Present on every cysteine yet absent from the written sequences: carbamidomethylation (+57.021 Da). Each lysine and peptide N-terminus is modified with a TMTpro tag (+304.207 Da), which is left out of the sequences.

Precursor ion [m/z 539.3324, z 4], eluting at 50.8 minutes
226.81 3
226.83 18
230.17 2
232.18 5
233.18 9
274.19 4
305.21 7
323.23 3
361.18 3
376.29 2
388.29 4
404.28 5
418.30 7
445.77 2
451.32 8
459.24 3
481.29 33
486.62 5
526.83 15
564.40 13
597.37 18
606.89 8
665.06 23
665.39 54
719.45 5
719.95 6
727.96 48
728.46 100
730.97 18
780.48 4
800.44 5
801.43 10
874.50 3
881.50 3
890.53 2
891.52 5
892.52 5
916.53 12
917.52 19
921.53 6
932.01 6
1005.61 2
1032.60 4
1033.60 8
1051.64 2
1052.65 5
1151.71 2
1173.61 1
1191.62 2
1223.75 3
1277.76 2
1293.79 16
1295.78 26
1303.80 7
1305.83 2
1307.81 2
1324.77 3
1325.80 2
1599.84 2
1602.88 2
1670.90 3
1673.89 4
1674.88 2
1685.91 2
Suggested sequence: LLKDDAPKGER
Chance of being right: 0.90
Chemical formula: C77[13C]21H167N19[15N]6O27 | Calculated monoisotopic mass: 2153.2990 Da | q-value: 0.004 | Neutral mass: 2153.300 Da
Fragment assignments: 305.21 -> cleaved tag | 361.18 -> y3 | 418.30 -> b1 | 445.77 -> y5²⁺ | 481.29 -> y6²⁺ | 597.37 -> b5²⁺ | 890.53 -> y5 | 1173.61 -> y8-H2O | 1191.62 -> y8

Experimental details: Proteolytic enzyme: trypsin. What were the spectra measured on? Orbitrap Fusion Lumos.